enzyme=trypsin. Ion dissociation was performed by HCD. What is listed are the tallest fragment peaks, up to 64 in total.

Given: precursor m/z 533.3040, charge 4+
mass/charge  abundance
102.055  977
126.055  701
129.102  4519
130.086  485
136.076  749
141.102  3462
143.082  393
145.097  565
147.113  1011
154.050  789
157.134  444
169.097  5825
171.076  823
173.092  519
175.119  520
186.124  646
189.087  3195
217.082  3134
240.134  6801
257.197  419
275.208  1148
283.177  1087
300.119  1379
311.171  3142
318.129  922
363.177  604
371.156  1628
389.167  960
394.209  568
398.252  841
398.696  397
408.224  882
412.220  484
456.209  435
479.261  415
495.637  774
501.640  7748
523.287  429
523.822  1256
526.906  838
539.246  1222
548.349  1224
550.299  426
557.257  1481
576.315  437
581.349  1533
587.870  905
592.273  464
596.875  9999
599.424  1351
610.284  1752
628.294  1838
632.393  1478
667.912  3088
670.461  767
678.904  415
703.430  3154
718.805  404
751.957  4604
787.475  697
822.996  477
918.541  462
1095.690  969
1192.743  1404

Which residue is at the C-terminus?
K, that is, lysine.

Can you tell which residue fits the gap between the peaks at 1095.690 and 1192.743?
The gap equals 97.053 and corresponds to proline (P), which has a residue mass of 97.053.

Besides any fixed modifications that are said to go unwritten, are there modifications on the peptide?
No, nothing to report.

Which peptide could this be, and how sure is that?
SETAPAAPAAAPPAEKAPVKKK
P(correct): 99%
Next best: -

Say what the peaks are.
596.875 y(11)^2 | 501.640 y(15)^3 | 240.134 APA internal | 169.097 AP internal | 751.957 y(15)^2 | 129.102 y(1)-H2O | 141.102 AP-CO internal | 189.087 a(2) | 703.430 y(14)^2 | 311.171 APAA internal | 217.082 b(2) | 667.912 y(13)^2 | 628.294 b(7) | 610.284 b(7)-H2O | 371.156 b(4)-H2O | 581.349 y(18)^3 | 557.257 b(6) | 632.393 y(12)^2 | 1192.743 y(11) | 300.119 b(3)-H2O | 599.424 y(5) | 548.349 y(10)^2 | 539.246 b(6)-H2O | 275.208 y(2) | 147.113 y(1) | 102.055 immonium E | 1095.690 y(10) | 389.167 b(4) | 318.129 b(3) | 587.870 y(11)-H2O^2 | 408.224 PAAPA internal | 398.252 y(11)^3 | 670.461 y(6) | 787.475 y(16)^2 | 145.097 TA-CO internal | 173.092 TA internal | 130.086 y(1)-NH3 | 822.996 y(17)^2 | 523.287 PPAEK internal | 257.197 y(2)-H2O | 479.261 PAAPAA internal | 143.082 AA internal

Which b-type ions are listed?
b2, b3, b4, b6 and b7.

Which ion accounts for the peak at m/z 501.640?
The annotation at m/z 501.640 is y(15)^3, which stands for the last 15 residues (PAAAPPAEKAPVKKK), charge 3+.